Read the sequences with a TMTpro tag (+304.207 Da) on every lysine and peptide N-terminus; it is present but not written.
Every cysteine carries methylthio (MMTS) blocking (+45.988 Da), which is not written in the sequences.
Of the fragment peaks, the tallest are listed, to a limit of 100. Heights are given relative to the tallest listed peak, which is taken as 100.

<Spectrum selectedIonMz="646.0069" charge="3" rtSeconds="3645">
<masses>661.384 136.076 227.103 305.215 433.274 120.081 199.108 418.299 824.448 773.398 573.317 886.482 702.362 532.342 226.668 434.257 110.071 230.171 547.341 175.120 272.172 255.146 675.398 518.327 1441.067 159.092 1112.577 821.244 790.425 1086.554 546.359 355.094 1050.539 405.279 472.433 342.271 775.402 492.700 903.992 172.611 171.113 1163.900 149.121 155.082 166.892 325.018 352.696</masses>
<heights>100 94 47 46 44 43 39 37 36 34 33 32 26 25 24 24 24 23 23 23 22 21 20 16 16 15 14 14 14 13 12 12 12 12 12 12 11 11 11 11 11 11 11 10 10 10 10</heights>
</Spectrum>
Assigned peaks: 175.12 y1; 272.17 y2; 573.32 y5; 702.36 y6; 773.40 y7; 886.48 y8; 1112.58 y10; 433.27 b1; 546.36 b2; 661.38 b3; 824.45 b4; 1050.54 b6; 255.15 y2-NH3; 405.28 a1; 171.11 GI internal; 199.11 PE-CO internal; 227.10 PE internal; 136.08 imm Y; 305.22 intact tag
Putative peptide: QIDYPEIAEGIMPR
Probability: 99%
Theoretical neutral mass: 1935.0096 Da | Error: -5.6 ppm | Intensity explained: 58% | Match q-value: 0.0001 | Residues whose order the peaks leave open: P5-E6, G10-M12

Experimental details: The sample analysed here came from Homo sapiens. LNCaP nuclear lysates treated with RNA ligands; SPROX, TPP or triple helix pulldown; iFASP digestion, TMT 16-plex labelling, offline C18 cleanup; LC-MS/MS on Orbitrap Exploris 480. Conditions of this sample: strain: LNCaP; material: nuclear lysate. The digestion used trypsin. Recorded with HCD fragmentation (instrument: Orbitrap Exploris 480).